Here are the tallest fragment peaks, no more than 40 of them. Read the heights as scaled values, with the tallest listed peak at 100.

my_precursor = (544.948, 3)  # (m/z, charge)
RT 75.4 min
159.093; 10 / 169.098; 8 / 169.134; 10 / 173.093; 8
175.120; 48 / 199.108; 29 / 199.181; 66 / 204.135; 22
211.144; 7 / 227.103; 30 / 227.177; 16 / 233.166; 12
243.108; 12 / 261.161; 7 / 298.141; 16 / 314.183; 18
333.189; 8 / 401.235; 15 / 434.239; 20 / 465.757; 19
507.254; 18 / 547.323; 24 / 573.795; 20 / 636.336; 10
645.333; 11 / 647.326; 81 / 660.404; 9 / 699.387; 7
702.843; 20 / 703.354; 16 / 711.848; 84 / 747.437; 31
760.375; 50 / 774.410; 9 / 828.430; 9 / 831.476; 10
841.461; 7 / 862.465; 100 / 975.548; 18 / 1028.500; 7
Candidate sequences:
  IPEFTDEERELVR [99%]
Modified residues: none
Chemical formula: C71H113N19O25
Intensity explained: 40%
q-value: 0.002
Neutral mass: 1631.822 Da
Order taken from the database: T5-D6, E8-V12
Assignments:
159.093; 10 [unknown] / 169.098; 8 [unknown] / 169.134; 10 [unknown] / 173.093; 8 [unknown]
175.120; 48 [y(1)] / 199.108; 29 [unknown] / 199.181; 66 [unknown] / 204.135; 22 [unknown]
211.144; 7 [b(2)] / 227.103; 30 [unknown] / 227.177; 16 [unknown] / 233.166; 12 [unknown]
243.108; 12 [unknown] / 261.161; 7 [unknown] / 298.141; 16 [unknown] / 314.183; 18 [unknown]
333.189; 8 [unknown] / 401.235; 15 [y(6)²⁺] / 434.239; 20 [unknown] / 465.757; 19 [y(7)²⁺]
507.254; 18 [y(12)³⁺] / 547.323; 24 [unknown] / 573.795; 20 [y(9)²⁺] / 636.336; 10 [unknown]
645.333; 11 [unknown] / 647.326; 81 [y(10)²⁺] / 660.404; 9 [unknown] / 699.387; 7 [unknown]
702.843; 20 [y(11)-H2O²⁺] / 703.354; 16 [unknown] / 711.848; 84 [y(11)²⁺] / 747.437; 31 [unknown]
760.375; 50 [y(12)²⁺] / 774.410; 9 [unknown] / 828.430; 9 [unknown] / 831.476; 10 [unknown]
841.461; 7 [unknown] / 862.465; 100 [unknown] / 975.548; 18 [unknown] / 1028.500; 7 [y(8)-NH3]

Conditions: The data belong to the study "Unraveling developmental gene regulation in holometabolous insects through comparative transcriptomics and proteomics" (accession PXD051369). Taxon: Bombyx mori. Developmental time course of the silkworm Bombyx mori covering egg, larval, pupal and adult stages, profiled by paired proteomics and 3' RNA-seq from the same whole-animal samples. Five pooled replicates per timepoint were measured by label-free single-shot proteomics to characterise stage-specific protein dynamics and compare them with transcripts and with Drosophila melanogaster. Sample conditions: material: whole animal; time: pupa, day 3 post-pupation; stage: pupa. The digestion used trypsin. For these measurements the instrument was Orbitrap Exploris 480 and fragmentation was done by HCD.